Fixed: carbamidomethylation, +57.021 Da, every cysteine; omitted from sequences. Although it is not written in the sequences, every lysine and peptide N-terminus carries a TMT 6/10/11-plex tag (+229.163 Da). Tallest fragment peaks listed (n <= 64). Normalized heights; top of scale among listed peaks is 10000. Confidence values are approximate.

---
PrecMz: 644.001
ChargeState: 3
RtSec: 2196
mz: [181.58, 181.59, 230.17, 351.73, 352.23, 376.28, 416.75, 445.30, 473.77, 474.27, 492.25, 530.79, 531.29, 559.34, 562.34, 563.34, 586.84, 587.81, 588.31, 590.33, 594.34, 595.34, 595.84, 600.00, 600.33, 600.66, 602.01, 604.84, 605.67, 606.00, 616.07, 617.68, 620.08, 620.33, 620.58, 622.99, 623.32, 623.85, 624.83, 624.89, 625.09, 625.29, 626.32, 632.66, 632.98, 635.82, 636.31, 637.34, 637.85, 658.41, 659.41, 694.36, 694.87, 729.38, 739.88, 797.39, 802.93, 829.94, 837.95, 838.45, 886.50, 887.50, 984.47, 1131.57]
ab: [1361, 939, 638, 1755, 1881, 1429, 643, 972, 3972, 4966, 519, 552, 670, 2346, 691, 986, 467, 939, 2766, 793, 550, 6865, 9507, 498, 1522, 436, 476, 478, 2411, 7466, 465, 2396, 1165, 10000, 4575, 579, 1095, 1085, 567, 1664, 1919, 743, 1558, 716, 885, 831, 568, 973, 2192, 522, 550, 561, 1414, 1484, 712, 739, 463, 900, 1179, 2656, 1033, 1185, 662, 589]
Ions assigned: 376.28 is y1 +K; 984.47 is y6; 351.73 is b2++ +KD; 473.77 is b4++ +ED; 530.79 is b5++ +N; 587.81 is b6++ +N; 637.34 is b7++ +V; 694.36 is b8++ +N; 445.30 is y2-H3PO4; 559.34 is y3-H3PO4; 658.41 is y4-H3PO4; 886.50 is y6-H3PO4; 230.17 is whole tag; 531.29 is b5++ isotope
ID: KDEDNNVNS(+79.97)K
Match confidence: 0.90
Modified residues: phosphorylation on S9; Elemental formula: C69[13C]12H136N18[15N]3O30P; Source protein: carbamoyl-phosphate synthase (ammonia) (PF3D7_1308200, Q8IEN3); Residues whose order the peaks leave open: K1-D2, E3-D4

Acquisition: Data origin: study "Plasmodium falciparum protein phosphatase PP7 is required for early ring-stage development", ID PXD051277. Organism of origin: Plasmodium falciparum 3D7. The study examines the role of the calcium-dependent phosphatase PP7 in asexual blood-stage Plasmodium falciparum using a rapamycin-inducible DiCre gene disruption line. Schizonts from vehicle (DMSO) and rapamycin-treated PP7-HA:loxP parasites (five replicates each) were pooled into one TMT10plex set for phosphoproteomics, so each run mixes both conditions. The sample: strain: 3D7 DiCre PP7-HA:loxP; material: schizonts (saponin-lysed parasite pellet); medium: RPMI 1640 with Albumax II in human erythrocytes; extract: SMOAC phosphopeptide enrichment, basic reversed-phase fractionation; tmt channels: vehicle (DMSO) vs rapamycin-induced PP7 disruption, 5 each; fraction: fraction 4. Proteins were cut into peptides with trypsin. MS2 spectra: CID, acquired on Orbitrap Eclipse.